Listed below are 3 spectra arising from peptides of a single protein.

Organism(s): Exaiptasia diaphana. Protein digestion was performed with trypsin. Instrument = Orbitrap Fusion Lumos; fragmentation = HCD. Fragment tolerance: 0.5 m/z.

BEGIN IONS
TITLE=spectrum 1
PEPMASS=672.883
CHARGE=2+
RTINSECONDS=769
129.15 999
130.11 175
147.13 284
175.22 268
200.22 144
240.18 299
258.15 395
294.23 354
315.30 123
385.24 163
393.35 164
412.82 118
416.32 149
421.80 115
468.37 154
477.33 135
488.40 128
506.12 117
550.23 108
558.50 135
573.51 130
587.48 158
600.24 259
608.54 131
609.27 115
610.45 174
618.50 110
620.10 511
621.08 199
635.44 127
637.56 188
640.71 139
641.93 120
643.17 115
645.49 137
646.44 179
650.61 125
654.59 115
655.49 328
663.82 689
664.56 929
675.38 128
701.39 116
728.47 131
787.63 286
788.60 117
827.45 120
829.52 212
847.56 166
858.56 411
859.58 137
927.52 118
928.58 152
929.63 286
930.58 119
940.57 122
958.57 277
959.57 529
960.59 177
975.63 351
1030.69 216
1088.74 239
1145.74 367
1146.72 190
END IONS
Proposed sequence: AKDTAALSGGGIKR (near certain)
Labelled peaks: 175.22 -> y1, 200.22 -> b2, 315.30 -> b3, 416.32 -> b4 or y3, 558.50 -> b6, 573.51 -> y12^2, 587.48 -> y6, 637.56 -> y13^2, 663.82 -> p-18^2, 787.63 -> y8, 788.60 -> y8 isotope, 858.56 -> y9, 859.58 -> y9 isotope, 929.63 -> y10, 930.58 -> y10 isotope, 1030.69 -> y11, 1145.74 -> y12, 1146.72 -> y12 isotope

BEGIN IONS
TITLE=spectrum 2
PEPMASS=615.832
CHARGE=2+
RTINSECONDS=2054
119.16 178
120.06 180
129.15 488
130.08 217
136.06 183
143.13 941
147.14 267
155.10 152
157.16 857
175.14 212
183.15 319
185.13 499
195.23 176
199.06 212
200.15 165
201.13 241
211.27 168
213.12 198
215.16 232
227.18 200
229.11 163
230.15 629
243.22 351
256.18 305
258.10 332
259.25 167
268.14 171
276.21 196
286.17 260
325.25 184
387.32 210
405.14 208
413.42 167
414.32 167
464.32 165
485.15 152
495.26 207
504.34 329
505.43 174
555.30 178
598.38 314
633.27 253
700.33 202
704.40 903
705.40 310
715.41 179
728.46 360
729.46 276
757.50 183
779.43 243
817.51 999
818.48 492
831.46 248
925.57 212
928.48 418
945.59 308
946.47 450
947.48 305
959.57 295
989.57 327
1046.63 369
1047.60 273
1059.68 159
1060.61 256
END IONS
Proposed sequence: ALTQLAEVEEK (near certain)
Labelled peaks: 129.15 -> y1-18, 147.14 -> y1, 157.16 -> a2, 185.13 -> b2, 268.14 -> b3-18, 276.21 -> y2, 286.17 -> b3, 405.14 -> y3, 414.32 -> b4, 504.34 -> y4, 598.38 -> b6, 633.27 -> y5, 704.40 -> y6, 705.40 -> y6 isotope, 817.51 -> y7, 818.48 -> y7 isotope, 945.59 -> y8, 1046.63 -> y9, 1047.60 -> y9 isotope

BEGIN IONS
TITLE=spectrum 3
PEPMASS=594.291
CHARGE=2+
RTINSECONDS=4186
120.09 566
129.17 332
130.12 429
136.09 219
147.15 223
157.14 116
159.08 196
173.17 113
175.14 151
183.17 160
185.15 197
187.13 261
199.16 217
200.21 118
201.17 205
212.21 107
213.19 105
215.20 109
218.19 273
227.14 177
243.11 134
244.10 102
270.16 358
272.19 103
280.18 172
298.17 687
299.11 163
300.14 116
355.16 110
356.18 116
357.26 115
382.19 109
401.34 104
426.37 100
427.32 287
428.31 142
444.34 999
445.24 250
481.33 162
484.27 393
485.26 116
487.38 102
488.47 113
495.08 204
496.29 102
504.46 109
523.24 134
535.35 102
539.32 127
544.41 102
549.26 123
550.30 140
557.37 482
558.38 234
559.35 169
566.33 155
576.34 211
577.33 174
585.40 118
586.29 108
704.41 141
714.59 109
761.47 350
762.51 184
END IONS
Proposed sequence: [Gln->pyro-Glu]-QWEGFLPEAK (near certain)
Labelled peaks: 120.09 -> F immonium, 129.17 -> y1-18, 130.12 -> y1-17, 147.15 -> y1, 159.08 -> W immonium, 201.17 -> y2-17, 218.19 -> y2, 270.16 -> a2, 280.18 -> b2-18, 298.17 -> b2, 427.32 -> b3 or y4-17, 444.34 -> y4, 445.24 -> y4 isotope, 484.27 -> b4, 485.26 -> b4 isotope, 557.37 -> y5, 558.38 -> y5 isotope, 585.40 -> p-18^2, 704.41 -> y6, 761.47 -> y7, 762.51 -> y7 isotope

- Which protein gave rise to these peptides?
  Sorting nexin-2 (A0A913Y7U5).

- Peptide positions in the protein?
  AKDTAALSGGGIKR (230-243), ALTQLAEVEEK (323-333), QWEGFLPEAK (467-476).

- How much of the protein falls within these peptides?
  They cover 35 of 479 residues (7%).